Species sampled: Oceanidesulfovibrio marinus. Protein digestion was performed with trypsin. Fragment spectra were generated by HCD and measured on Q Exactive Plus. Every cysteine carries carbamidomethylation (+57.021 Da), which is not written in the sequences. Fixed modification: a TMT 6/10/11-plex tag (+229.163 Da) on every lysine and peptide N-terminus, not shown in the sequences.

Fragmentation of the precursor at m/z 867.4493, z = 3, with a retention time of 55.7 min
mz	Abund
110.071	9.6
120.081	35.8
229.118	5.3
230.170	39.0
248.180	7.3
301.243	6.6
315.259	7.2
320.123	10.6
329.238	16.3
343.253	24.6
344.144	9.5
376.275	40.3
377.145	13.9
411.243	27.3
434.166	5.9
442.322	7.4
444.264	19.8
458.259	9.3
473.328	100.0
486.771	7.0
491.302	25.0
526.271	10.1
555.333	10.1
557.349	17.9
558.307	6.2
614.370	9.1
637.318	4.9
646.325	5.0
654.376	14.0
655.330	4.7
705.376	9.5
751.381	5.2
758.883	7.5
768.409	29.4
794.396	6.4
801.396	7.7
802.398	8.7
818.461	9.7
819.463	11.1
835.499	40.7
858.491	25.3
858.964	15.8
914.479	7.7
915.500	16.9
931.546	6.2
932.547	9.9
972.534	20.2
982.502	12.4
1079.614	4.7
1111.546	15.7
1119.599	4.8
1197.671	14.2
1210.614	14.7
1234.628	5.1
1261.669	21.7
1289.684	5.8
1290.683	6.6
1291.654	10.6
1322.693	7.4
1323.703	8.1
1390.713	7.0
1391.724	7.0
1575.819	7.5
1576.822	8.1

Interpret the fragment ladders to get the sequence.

From precursor m/z 867.4493 and charge 3+, the neutral mass comes to 2599.326 Da.

y series, read from the C-terminus, starting from water plus a proton (19.018):
y1 376.275: +357.257 = K(+229.16)
y2 491.302: +115.027 = D
y4 768.409: +277.107 = a mass that would fit N + Y
y6 982.502: +214.093 = a mass that would fit D + V
y7 1111.546: +129.044 = E
y8 1210.614: +99.068 = V
Intact peptide (MH+) less the final y ion: 1389.72 = a stretch that the mass alone does not identify

Stepping through the b ions from the N-terminus, beginning from a proton (1.007):
b1 329.238: +328.231 = V with the terminal +229.16
b2 442.322: +113.084 = L/I
b3 557.349: +115.027 = D
b4 614.370: +57.021 = G
b6 858.491: +244.121 = a mass that would fit F + P, or L/I + M
b? 972.534: +114.043 = a mass that would fit N, or G + G
b? 1119.599: +147.065 = F
b? 1234.628: +115.029 = a mass that would fit D
b? 1291.654: +57.026 = G
b? 1390.713: +99.059 = V

Together the steps give VLDG[244.121][114.043]F[115.029]GVVE[214.093][277.107]DK, with each open stretch written as its mass. L is written for L/I.

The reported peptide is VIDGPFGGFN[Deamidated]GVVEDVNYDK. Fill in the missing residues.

PF accounts for the 244.121 gap (calc. 244.121).
GG accounts for the 114.043 gap (calc. 114.043).
N[Deamidated] accounts for the 115.029 gap (calc. 115.027).
DV accounts for the 214.093 gap (calc. 214.095).
NY accounts for the 277.107 gap (calc. 277.106).
The whole peptide comes to 2599.321 Da, against 2599.326 measured.

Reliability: 99%
Peak assignments:
ion	m/z
F immonium	120.081
cleaved tag	230.170
a1	301.243
GFN[Deamidated] internal	320.123
b1	329.238
VED internal	344.144
y1	376.275
GGFN[Deamidated] internal	377.145
b2	442.322
y2	491.302
b3	557.349
b4	614.370
y4-NH3	751.381
y4	768.409
b6	858.491
b8	972.534
y6	982.502
y7	1111.546
b9	1119.599
y8	1210.614
b10	1234.628
b11	1291.654
b12	1390.713
b12 13C	1391.724